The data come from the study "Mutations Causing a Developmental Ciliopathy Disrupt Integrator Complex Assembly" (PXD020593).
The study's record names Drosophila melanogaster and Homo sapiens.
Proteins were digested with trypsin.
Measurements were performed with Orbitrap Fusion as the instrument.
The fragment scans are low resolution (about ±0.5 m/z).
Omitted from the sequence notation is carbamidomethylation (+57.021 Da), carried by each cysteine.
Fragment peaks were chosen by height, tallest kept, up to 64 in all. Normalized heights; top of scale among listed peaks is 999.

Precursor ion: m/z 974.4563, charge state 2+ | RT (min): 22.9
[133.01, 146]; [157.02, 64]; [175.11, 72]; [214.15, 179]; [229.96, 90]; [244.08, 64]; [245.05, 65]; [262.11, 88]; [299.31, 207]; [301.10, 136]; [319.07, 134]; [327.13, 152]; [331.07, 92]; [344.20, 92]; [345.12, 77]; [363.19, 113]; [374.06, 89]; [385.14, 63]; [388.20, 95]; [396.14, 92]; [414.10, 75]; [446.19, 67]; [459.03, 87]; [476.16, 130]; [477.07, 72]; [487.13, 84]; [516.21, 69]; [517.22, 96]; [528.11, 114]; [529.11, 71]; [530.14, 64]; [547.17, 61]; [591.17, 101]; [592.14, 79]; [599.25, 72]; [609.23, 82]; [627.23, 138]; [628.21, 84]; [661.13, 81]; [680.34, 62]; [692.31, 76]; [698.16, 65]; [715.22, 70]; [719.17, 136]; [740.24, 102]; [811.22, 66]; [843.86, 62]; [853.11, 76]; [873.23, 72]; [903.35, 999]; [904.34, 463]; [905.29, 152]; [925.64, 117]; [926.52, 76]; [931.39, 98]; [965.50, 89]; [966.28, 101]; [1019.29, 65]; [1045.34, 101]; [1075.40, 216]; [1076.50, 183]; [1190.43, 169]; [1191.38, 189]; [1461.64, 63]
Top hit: VGGLCGTLDGDPNTDLTSR 99%
Formula: C78H130N24O32S | Calculated mass: 1946.9004 Da | Precursor mass error: -1.2 ppm | Matched intensity: 51% | Cleavages seen: 12 of 18 | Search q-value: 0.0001 | Source protein: Hemolectin (Hml, Q9U5D0) | Observed mass: 1946.898 Da | Stretches of unproven order: V1-G3, G6-L8, G10-D11, P12-N13
What each peak is: 903.35 [y8]; 904.34 [y8 iso1]; 1075.40 [y10]; 1076.50 [y10 iso1]; 214.15 [b3]; 1190.43 [y11]; 327.13 [b4]; 627.23 [b7-H2O]; 476.16 [y4]; 363.19 [y3]; 740.24 [b8-H2O]; 591.17 [y5]; 1045.34 [b11]; 965.50 [p-H2O^2]; 262.11 [y2]; 487.13 [b5]; 692.31 [y6]; 175.11 [y1]; 873.23 [b9]; 516.21 [a6]; 811.22 [y15^2]; 245.05 [y2-NH3]; 244.08 [y2-H2O]; 1461.64 [y14]